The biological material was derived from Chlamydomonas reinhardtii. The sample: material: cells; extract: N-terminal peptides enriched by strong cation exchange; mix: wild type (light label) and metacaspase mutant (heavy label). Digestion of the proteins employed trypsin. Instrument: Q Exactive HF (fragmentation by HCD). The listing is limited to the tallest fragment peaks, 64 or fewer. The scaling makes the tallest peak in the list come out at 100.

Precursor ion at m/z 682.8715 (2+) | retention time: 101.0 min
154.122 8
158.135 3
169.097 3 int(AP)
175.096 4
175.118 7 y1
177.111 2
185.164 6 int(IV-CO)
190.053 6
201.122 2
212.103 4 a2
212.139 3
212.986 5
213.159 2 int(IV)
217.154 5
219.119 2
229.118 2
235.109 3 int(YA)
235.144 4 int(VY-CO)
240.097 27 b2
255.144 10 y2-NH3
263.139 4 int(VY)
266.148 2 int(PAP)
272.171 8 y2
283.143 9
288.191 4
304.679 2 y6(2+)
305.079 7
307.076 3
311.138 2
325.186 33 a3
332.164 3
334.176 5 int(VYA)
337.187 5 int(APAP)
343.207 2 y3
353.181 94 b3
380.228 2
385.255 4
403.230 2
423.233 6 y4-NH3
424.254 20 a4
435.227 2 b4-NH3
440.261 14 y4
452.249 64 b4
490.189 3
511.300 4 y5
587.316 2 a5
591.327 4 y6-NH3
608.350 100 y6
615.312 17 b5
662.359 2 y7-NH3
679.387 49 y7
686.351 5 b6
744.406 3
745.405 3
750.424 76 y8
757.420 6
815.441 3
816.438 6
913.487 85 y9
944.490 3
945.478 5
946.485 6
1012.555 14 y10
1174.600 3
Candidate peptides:
  [Gln->pyro-Glu]-QQIVYAAPAPAPR 0.99
Molecular formula: C63H97N17O17 | Precursor mass error: +2.6 ppm | Backbone bonds with an ion: 11 of 12 | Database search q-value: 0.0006 | Protein: Uncharacterized protein (CHLRE_07g344900v5, A0A2K3DKV6) | Protein positions: 179-191 | Species: Chlamydomonas reinhardtii | Precursor neutral mass: 1363.728 Da